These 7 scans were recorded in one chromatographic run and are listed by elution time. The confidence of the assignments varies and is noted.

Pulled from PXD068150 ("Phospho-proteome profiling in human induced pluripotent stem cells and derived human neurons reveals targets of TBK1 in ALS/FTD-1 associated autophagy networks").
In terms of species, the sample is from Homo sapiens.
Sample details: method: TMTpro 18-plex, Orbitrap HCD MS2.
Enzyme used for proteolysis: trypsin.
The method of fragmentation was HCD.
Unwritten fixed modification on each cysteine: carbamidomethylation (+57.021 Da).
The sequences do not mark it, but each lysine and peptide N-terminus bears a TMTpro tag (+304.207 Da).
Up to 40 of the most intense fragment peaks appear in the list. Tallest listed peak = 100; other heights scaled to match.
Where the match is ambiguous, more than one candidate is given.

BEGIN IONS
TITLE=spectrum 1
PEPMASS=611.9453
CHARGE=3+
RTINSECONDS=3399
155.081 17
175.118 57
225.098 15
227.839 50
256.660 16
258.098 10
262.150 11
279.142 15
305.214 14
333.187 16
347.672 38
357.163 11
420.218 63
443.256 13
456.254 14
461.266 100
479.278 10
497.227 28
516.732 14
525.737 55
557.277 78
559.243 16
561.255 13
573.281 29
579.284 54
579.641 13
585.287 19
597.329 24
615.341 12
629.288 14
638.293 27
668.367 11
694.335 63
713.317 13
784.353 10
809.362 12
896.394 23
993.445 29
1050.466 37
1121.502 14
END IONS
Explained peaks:
461.266 → b2-H3PO4
557.277 → y5
420.218 → y4
694.335 → y6
175.118 → y1
525.737 → y10++
579.284 → parent-H3PO4+++
347.672 → y6++
1050.466 → y10
993.445 → y9
497.227 → y9++
638.293 → y13++
896.394 → y8
155.081 → internal PG
333.187 → y3
559.243 → b2
279.142 → y5++
225.098 → internal HS
629.288 → y13-H2O++
1121.502 → y11
305.214 → cleaved tag
516.732 → y10-H2O++
561.255 → y11++
713.317 → b4
809.362 → y7
615.341 → b4-H3PO4
262.150 → y2
784.353 → b5
ID: SS[Phospho]PGAGPSDHHSASR
Confidence: 95%
Bonds covered: 12 of 14
Protein: Lysine-specific demethylase 2A (KDM2A, Q9Y2K7)
Measured neutral mass: 1832.814 Da

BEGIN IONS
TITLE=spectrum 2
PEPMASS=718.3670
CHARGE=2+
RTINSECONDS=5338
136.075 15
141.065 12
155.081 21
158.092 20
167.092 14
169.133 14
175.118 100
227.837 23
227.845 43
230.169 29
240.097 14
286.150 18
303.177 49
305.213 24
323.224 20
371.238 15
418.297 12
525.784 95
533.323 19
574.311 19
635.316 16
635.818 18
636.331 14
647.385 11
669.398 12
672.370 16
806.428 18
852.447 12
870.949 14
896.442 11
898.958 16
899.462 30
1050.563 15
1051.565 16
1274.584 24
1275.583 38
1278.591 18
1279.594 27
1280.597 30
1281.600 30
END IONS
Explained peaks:
175.118 → y1
303.177 → y2
305.213 → cleaved tag
158.092 → y1-NH3
286.150 → y2-NH3
ID: WQQEQEQR
Confidence: 90%
Bonds covered: 2 of 7
Protein: BTB/POZ domain-containing protein KCTD15 (KCTD15, Q96SI1)
Measured neutral mass: 1434.719 Da

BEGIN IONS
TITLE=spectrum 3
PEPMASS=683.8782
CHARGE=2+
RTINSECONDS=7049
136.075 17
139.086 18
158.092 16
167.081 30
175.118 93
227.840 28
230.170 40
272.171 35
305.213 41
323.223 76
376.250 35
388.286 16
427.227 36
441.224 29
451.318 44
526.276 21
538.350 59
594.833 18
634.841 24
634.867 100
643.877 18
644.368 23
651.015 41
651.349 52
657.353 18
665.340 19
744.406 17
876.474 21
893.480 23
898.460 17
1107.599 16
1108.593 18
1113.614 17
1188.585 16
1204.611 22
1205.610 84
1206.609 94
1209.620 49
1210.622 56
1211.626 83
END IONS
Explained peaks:
175.118 → y1
305.213 → cleaved tag
876.474 → y8
665.340 → b4
158.092 → y1-NH3
ID: GESSLTALER
Confidence: 90%
Bonds covered: 3 of 9
Protein: Cell division cycle-associated protein 2 (CDCA2, Q69YH5)
Measured neutral mass: 1365.742 Da

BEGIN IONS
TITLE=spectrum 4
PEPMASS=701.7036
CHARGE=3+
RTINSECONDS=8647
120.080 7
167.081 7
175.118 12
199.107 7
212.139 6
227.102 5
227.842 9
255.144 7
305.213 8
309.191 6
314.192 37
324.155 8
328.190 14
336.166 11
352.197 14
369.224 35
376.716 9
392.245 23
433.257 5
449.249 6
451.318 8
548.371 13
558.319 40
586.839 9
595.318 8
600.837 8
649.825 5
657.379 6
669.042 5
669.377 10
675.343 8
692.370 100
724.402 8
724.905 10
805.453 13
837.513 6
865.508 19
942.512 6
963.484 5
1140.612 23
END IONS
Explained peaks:
692.370 → y6
558.319 → b3-H3PO4
369.224 → y3
392.245 → b1
1140.612 → y10
865.508 → b6-H3PO4
352.197 → y3-NH3
805.453 → y7
175.118 → y1
336.166 → internal PTH
669.377 → parent-H3PO4+++ isotope
724.905 → y13++ isotope
305.213 → cleaved tag
675.343 → y6-NH3
600.837 → b9-H3PO4++
324.155 → internal PPE
595.318 → y5
724.402 → y13++
199.107 → internal PT
255.144 → y2-NH3
449.249 → internal LPTH
942.512 → y8
657.379 → b10-H3PO4++
669.042 → parent-H3PO4+++
227.102 → internal PE
963.484 → b6
649.825 → b9++
ID: SPS[Phospho]PPLPTHIPPEPPR
Confidence: 98%
Bonds covered: 9 of 15
Protein: Phosphatase and actin regulator 4 (PHACTR4, Q8IZ21)
Measured neutral mass: 2102.089 Da

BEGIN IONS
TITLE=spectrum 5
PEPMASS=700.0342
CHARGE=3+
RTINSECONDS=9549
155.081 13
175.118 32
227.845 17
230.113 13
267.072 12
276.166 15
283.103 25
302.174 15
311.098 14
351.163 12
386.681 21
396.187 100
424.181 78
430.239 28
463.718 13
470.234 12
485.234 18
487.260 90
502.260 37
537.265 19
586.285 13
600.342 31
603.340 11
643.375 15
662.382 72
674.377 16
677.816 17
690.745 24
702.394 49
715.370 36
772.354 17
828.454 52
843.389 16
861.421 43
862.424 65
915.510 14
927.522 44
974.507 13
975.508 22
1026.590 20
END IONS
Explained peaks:
828.454 → y7
927.522 → y8
502.260 → y4
715.370 → y6
175.118 → y1
1026.590 → y9
485.234 → y4-NH3
772.354 → b4
843.389 → b5
674.377 → b4-H3PO4
276.166 → y2
603.340 → b3-H3PO4
ID: S[Phospho]TQAATQVVLNVPETR
Confidence: 65%
Alternatives: ST[Phospho]QAATQVVLNVPETR - 30%
Protein: Mitochondrial-processing peptidase subunit beta (PMPCB, O75439)
Measured neutral mass: 2097.081 Da

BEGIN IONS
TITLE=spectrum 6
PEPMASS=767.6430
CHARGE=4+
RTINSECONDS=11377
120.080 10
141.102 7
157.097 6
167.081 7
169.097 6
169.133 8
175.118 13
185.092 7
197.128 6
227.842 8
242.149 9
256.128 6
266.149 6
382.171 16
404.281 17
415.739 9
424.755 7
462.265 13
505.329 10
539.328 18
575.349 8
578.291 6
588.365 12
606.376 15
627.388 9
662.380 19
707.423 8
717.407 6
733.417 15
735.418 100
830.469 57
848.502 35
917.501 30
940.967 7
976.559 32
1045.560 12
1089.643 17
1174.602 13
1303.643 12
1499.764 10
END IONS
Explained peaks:
735.418 → b4
830.469 → y8
848.502 → b5
976.559 → b6
917.501 → y9
662.380 → y6
404.281 → b1
1089.643 → b7
606.376 → b3
733.417 → y7
175.118 → y1
1174.602 → y11
462.265 → y4
1045.560 → y10
1303.643 → y12
588.365 → b3-H2O
1499.764 → y14
505.329 → b2
242.149 → internal IQ
415.739 → y8++
707.423 → a4
169.133 → internal PV-CO
575.349 → y5
167.081 → internal PS-H2O
185.092 → internal PS
141.102 → internal PA-CO
940.967 → y18-H3PO4++
717.407 → b4-H2O
169.097 → internal PA
256.128 → internal SPA
197.128 → internal PV
157.097 → internal PS-CO
ID: VTTEIQLPSQS[Phospho]PVEEQSPASLSSLR
Confidence: 80%
Alternatives: VTTEIQLPS[Phospho]QSPVEEQSPASLSSLR - 20%
Protein: LIM domain only protein 7 (LMO7, Q8WWI1)
Measured neutral mass: 3066.543 Da

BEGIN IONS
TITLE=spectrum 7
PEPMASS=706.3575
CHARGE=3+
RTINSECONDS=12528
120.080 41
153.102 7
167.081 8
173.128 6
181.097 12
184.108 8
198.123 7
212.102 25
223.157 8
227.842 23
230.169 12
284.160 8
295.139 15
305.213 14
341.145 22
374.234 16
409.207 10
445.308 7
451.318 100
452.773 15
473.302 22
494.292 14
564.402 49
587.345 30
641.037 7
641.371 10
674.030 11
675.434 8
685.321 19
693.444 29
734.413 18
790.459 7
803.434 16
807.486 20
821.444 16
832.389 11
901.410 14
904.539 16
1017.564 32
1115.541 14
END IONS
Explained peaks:
451.318 → y1
564.402 → y2
120.080 → imm F
587.345 → b3-H3PO4
693.444 → y3
212.102 → internal PN
473.302 → b2-H3PO4
341.145 → internal PNE
807.486 → y4
685.321 → b3
734.413 → b4-H3PO4
904.539 → y5
821.444 → b5-H3PO4
452.773 → y5++
494.292 → y6-H3PO4++
1115.541 → b7-H3PO4
901.410 → b5-H2O
305.213 → cleaved tag
832.389 → b4
184.108 → internal PN-CO
675.434 → y3-H2O
790.459 → y4-NH3
ID: S[Phospho]VNFSLT[Phospho]PNEIK
Confidence: 95%
Bonds covered: 7 of 11
Protein: Microtubule-associated protein 1B (MAP1B, P46821)
Measured neutral mass: 2116.051 Da